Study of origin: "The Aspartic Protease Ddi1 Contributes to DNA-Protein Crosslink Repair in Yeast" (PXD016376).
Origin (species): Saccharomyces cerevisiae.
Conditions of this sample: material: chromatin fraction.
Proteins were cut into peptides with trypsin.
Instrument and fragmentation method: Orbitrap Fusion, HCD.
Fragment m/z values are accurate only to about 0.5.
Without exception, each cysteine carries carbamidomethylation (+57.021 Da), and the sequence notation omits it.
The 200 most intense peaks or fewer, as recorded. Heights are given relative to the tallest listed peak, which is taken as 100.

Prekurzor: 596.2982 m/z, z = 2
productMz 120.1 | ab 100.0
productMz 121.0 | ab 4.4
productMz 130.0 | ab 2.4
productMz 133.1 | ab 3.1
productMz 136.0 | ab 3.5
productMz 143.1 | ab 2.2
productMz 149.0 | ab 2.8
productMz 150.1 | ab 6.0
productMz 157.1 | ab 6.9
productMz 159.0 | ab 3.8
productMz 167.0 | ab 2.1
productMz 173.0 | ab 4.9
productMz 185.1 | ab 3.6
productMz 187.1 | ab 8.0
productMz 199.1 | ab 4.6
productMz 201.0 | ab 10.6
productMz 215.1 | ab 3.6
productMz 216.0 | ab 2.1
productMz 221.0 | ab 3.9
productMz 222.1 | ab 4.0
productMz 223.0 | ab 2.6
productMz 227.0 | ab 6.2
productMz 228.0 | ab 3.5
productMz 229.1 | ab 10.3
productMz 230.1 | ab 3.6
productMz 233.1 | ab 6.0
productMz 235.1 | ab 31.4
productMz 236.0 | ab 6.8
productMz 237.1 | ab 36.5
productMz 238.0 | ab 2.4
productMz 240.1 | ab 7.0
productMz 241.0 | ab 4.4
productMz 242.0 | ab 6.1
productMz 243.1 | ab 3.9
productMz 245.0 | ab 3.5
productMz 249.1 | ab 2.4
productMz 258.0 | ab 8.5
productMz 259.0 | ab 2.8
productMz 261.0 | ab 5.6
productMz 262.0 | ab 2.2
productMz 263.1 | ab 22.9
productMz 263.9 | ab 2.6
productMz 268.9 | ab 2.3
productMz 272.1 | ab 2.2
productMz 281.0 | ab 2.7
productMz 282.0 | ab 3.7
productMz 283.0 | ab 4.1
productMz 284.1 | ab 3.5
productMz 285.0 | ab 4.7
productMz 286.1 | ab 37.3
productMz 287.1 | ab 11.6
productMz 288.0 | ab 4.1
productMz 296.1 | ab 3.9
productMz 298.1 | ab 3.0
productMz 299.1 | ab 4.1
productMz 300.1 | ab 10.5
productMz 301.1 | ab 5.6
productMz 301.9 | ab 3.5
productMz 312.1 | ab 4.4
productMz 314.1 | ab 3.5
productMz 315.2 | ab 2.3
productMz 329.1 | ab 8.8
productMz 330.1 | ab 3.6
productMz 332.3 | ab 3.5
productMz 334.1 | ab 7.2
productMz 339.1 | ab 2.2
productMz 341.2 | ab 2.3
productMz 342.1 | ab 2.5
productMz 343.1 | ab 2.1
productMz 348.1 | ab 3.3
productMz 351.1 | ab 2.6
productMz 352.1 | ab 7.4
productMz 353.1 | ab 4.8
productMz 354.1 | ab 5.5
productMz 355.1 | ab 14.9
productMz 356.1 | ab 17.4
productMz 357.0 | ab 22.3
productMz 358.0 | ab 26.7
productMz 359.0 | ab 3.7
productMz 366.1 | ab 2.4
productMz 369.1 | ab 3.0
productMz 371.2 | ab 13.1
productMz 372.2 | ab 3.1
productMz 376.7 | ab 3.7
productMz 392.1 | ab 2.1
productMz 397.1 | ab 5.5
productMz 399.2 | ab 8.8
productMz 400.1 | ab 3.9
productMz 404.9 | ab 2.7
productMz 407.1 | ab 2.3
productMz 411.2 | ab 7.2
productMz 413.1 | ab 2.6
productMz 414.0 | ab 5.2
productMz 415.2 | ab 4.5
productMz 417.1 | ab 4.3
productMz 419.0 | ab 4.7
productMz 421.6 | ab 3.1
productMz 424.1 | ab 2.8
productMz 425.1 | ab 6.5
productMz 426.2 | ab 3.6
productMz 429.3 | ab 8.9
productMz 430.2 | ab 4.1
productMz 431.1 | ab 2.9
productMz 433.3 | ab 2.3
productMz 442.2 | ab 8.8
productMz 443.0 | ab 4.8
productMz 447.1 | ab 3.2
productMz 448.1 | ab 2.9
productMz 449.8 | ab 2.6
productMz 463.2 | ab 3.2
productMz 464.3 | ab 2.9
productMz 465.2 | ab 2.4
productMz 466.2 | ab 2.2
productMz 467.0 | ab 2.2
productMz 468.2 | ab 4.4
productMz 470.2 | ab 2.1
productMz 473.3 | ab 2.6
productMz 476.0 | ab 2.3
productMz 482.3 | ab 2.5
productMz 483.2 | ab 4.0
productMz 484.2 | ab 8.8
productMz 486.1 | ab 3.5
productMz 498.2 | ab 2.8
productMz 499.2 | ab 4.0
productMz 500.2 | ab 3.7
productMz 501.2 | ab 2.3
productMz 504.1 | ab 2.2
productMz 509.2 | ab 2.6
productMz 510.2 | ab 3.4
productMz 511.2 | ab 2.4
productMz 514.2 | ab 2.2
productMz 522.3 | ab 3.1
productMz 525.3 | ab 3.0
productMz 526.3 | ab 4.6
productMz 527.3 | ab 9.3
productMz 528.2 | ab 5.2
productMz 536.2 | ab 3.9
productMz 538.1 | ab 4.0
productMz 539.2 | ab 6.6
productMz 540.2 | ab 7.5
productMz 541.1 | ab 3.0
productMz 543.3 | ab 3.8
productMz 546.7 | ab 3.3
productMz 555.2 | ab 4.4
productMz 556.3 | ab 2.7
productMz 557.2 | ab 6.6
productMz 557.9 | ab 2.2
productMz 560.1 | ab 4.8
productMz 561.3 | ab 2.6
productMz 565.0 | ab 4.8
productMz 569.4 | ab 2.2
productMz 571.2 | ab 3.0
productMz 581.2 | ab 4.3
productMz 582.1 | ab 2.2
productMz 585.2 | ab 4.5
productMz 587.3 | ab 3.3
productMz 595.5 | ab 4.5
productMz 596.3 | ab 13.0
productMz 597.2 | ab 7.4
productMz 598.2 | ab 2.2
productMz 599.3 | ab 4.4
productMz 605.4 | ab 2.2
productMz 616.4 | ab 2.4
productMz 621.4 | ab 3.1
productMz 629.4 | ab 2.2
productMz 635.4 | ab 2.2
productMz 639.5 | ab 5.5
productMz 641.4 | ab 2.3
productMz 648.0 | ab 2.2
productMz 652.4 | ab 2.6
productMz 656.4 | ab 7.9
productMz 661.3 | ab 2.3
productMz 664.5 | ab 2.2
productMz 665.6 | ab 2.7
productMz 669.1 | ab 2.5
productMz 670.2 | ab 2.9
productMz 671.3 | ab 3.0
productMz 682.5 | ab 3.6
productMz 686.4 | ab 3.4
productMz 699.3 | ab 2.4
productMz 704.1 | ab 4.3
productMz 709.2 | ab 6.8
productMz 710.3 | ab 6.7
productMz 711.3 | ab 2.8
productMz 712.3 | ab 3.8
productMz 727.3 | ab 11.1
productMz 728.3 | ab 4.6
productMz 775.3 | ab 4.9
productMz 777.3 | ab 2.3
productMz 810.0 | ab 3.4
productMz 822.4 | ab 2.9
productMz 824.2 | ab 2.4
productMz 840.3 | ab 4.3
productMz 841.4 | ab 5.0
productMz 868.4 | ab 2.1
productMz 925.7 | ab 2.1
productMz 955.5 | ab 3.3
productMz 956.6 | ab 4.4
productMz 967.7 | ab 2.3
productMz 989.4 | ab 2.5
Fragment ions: 120.1 [imm. F] | 173.0 [b2] | 237.1 [y2] | 258.0 [a3] | 286.1 [b3] | 371.2 [a4] | 399.2 [b4] | 527.3 [b5] | 727.3 [b7] | 728.3 [b7 13C] | 955.5 [b9]
Top candidate: GDLLQEAIDFA 99%
PTMs: none
Elemental formula: C53H82N12O19
Precursor mass error: -0.1 ppm
Explained intensity: 22%
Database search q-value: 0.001
Precursor neutral mass: 1190.582 Da
Termini: one end was not made by the enzyme
Residues whose order the peaks leave open: G1-D2, E6-A7, I8-D9, F10-A11